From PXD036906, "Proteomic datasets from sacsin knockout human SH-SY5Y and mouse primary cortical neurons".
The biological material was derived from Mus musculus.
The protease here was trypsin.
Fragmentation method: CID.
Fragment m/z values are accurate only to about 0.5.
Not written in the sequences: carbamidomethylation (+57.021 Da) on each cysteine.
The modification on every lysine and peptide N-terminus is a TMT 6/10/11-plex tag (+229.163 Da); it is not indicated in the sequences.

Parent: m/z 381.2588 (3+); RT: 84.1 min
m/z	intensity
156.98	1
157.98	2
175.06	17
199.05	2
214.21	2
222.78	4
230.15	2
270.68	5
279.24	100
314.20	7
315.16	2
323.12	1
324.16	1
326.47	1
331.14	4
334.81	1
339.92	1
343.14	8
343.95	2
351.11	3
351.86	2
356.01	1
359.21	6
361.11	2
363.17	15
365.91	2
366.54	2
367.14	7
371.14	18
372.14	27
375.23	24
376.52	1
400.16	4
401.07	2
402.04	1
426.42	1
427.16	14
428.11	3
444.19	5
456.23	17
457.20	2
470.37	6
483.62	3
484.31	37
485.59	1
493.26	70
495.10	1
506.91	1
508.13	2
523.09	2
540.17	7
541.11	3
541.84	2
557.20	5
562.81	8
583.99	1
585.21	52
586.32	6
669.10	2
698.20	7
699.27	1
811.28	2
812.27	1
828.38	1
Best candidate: LLELIRR
Assignment confidence: likely
Runners-up: LIELLRR (long shot)
The I/L forms fit the peaks equally well.
Neutral mass: 1140.755 Da
Peaks accounted for (top candidate):
y1 175.06
y4++ 279.24
y2 331.14
b1 343.14
parent-H2O+++ 375.23
y6++ 400.16
y3-NH3 427.16
y3-NH3 isotope 428.11
y3 444.19
b2 456.23
b2 isotope 457.20
b6++ 484.31
b3 585.21
b3 isotope 586.32